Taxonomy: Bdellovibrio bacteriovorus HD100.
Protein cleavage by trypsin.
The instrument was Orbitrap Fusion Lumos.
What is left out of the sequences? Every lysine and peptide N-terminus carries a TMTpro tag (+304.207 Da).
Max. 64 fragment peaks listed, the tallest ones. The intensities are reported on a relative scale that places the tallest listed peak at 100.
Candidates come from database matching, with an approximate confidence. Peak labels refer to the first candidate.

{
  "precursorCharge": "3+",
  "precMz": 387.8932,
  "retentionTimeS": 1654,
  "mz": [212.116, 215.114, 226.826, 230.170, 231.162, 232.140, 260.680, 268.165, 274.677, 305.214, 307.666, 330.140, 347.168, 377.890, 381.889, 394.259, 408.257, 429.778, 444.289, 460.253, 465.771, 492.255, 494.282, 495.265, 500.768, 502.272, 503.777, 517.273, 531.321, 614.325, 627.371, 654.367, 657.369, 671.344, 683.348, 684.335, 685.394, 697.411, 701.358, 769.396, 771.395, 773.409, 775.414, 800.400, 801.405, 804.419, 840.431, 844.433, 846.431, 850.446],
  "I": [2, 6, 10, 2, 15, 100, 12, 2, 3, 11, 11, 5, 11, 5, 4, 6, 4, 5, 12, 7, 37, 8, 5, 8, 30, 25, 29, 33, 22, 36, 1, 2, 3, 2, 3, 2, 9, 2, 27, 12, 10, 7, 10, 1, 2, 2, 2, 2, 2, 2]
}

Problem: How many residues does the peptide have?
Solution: It contains 8 residues.

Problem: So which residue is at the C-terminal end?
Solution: Arginine, written R.

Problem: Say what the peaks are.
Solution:
- 232.140: y2+
- 465.771: b6++
- 614.325: y6+
- 517.273: y5+
- 701.358: y7+
- 531.321: b2-NH3+
- 231.162: b1++
- 347.168: y3+
- 307.666: y6++
- 305.214: cleaved tag
- 685.394: b4-NH3+
- 460.253: y4+
- 215.114: y2-NH3+
- 330.140: y3-NH3+
- 494.282: b7++
- 381.889: p-H2O+++
- 408.257: b5++
- 683.348: y7-H2O+
- 274.677: b2++
- 684.335: y7-NH3+
- 268.165: int PGL

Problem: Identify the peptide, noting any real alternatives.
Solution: RSPGLDGR
Reliability: very high, 99%

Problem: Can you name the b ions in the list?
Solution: b1, b2, b5, b6 and b7.

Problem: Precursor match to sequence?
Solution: The expected m/z is 387.8935, making the error -0.8 ppm.

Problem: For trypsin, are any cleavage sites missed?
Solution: 1 altogether: after R1.

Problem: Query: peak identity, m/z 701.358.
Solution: What appears at m/z 701.358 is y7+, namely the last 7 residues (SPGLDGR), charge 1+.